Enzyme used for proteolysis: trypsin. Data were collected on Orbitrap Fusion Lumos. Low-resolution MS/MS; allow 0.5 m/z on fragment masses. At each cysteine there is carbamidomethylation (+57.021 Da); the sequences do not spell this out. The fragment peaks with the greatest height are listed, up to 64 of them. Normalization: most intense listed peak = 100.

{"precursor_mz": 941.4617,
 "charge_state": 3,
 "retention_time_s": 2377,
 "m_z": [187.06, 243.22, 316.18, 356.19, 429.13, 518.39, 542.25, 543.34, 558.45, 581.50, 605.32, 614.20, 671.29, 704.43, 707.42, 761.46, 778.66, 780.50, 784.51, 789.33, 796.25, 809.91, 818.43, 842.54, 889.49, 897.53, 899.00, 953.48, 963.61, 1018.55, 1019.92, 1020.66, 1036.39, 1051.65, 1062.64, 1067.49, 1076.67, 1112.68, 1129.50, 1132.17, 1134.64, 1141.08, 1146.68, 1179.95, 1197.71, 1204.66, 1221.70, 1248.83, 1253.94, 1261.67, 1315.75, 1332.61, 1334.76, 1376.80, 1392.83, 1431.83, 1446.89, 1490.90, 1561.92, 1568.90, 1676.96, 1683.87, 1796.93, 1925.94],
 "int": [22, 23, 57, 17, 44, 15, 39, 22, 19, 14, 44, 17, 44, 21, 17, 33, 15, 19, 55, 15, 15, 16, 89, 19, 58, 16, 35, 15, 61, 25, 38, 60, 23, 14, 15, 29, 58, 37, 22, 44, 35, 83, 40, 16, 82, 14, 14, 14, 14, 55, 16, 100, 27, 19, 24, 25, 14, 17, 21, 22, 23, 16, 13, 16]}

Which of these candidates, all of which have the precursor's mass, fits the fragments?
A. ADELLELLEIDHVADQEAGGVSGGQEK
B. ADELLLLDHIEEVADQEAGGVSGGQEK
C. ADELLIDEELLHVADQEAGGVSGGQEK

Final answer: A, ADELLELLEIDHVADQEAGGVSGGQEK.

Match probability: 99%
What each peak is:
- 518.39: y(5)
- 605.32: y(6)
- 704.43: y(7)
- 761.46: y(8)
- 818.43: y(9)
- 889.49: y(10)
- 1018.55: y(11)
- 1146.68: y(12)
- 1261.67: y(13)
- 1332.61: y(14)
- 1431.83: y(15)
- 1568.90: y(16)
- 1683.87: y(17)
- 842.54: y(17)++
- 1796.93: y(18)
- 899.00: y(18)++
- 1925.94: y(19)
- 963.61: y(19)++
- 1019.92: y(20)++
- 1076.67: y(21)++
- 1141.08: y(22)++
- 1197.71: y(23)++
- 187.06: b(2)
- 316.18: b(3)
- 429.13: b(4)
- 542.25: b(5)
- 671.29: b(6)
- 784.51: b(7)
- 897.53: b(8)
- 1490.90: b(13)
- 1561.92: b(14)
- 1676.96: b(15)
- 1129.50: y(12)-NH3
- 707.42: y(15)-H2O++
- 1132.17: y(22)-H2O++